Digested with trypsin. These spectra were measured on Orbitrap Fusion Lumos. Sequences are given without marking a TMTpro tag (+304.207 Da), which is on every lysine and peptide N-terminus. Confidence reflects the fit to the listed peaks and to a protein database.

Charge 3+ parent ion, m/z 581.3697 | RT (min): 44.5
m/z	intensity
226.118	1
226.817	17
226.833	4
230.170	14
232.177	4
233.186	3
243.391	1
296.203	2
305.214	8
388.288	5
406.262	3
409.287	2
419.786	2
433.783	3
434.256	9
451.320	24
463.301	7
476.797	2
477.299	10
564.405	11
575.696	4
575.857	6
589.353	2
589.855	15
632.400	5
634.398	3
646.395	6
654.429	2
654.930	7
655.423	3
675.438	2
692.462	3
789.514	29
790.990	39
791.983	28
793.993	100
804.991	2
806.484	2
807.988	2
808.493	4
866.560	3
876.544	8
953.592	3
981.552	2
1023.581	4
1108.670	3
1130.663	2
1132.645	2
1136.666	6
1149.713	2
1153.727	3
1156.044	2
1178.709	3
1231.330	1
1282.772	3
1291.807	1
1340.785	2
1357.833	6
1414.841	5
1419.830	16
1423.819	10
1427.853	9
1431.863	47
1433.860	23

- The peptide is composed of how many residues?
  The peptide is 7 residues long.

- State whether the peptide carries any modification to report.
  No reportable modification.

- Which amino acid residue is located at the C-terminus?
  The residue is lysine (K).

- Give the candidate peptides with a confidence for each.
  EKSPQIK
Chance of being right: 99%

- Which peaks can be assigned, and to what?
  305.214 -> tag ion; 406.262 -> a1; 433.783 -> b2(2+); 434.256 -> b1; 451.320 -> y1; 477.299 -> b3(2+); 564.405 -> y2; 575.696 -> parent-NH3(3+); 589.855 -> b5(2+); 646.395 -> b6(2+); 654.930 -> y6(2+); 675.438 -> y3-NH3; 692.462 -> y3; 789.514 -> y4; 866.560 -> b2; 876.544 -> y5; 953.592 -> b3; 1178.709 -> b5

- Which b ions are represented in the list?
  b1, b2, b3, b5 and b6.

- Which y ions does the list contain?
  y1, y2, y3, y4, y5 and y6.

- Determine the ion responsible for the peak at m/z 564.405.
  The signal at m/z 564.405 corresponds to y2, namely the last 2 residues (IK), charge 1+.